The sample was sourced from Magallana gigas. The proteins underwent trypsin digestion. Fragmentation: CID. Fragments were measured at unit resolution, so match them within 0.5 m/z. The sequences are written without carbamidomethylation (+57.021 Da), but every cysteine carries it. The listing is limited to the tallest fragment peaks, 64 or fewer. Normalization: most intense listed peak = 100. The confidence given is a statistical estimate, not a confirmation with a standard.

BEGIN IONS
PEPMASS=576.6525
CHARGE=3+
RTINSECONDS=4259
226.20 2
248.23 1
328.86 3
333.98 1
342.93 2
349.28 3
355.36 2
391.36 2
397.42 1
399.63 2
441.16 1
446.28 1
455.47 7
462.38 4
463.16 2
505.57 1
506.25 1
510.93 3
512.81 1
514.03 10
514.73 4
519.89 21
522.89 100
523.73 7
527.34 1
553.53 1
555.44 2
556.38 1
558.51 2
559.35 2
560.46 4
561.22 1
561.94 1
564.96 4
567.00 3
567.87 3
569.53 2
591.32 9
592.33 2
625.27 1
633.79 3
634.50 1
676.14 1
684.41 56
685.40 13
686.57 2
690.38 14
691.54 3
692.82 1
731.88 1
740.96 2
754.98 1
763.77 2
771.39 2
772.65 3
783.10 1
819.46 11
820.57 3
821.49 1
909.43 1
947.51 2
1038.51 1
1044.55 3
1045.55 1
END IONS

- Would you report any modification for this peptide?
  No modifications to list.

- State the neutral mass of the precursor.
  That works out to 1726.936 Da: (m/z − 1.00728) × 3.

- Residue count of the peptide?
  A total of 15 residues.

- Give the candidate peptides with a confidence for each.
  ALRETLPQEVELTTK
P(correct): 90%

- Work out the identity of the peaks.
  342.93 b6++; 349.28 y3; 391.36 b7++; 455.47 b8++; 462.38 y4; 510.93 b9-H2O++; 514.03 y9-H2O++; 519.89 b9++; 522.89 y9++; 560.46 b10-H2O++; 569.53 b10++; 591.32 y5; 592.33 y5 M+1; 633.79 b11++; 684.41 b6; 685.40 b6 M+1; 690.38 y6; 691.54 y6 M+1; 740.96 b13++; 772.65 y13++; 819.46 y7; 820.57 y7 M+1; 1044.55 y9; 1045.55 y9 M+1

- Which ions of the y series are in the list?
  y3, y4, y5, y6, y7, y9 and y13.

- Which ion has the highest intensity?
  m/z 522.89: y9++, the last 9 residues (PQEVELTTK), charge 2+.

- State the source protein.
  Proteasome subunit alpha type (A0A8W8J9B0), residues 194 to 208 (other genes whose proteins hold it: 3).

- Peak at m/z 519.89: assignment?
  The ion b9++ accounts for m/z 519.89: the first 9 residues (ALRETLPQE), charge 2+.